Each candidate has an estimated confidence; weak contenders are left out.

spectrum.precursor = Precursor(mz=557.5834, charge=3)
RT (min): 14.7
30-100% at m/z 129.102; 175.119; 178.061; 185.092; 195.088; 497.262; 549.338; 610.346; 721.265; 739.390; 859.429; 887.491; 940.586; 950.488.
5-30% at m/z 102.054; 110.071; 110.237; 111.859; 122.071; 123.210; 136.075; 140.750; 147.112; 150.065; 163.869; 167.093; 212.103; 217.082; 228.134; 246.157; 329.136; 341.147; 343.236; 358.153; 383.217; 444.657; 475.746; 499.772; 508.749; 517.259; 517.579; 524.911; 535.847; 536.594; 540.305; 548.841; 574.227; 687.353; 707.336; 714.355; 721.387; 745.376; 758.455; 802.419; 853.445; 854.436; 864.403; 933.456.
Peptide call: GHYSEM[+15.9949]PNELNHAR [0.99]
Mods: oxidation on M6 | Molecular formula: C69H103N23O24S | Theoretical neutral mass: 1669.7267 Da | Intensity explained: 49% | Bonds covered: 10 of 13 | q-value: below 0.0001 | Protein match: Transmembrane protein (TGME49_204340, S8F2P8) | Position in protein: 372-385 | Species: Toxoplasma gondii | Neutral mass: 1669.728 Da
Peak labels:
175.12 → y1 +R
246.16 → y2 +A
383.22 → y3 +H
497.26 → y4 +N
610.35 → y5 +L
739.39 → y6 +E
950.49 → y8 +PN
475.75 → y8^2
195.09 → b2 +GH
358.15 → b3 +Y
574.23 → b5 +SE
721.27 → b6 +M[+15.9949]
721.39 → y6-H2O
933.46 → y8-NH3
167.09 → a2
212.10 → int(PN)
217.08 → int(SE)
228.13 → int(LN)
341.15 → int(PNE)
102.05 → imm E
110.07 → imm H
136.08 → imm Y

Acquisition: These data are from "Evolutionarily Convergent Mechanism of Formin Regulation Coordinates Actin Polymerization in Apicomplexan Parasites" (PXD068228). Source species: Toxoplasma gondii ME49. Conditions of this sample: strain: ME49; extract: in-gel tryptic digest. Digest: trypsin. Mass spectrometer used: Orbitrap Eclipse.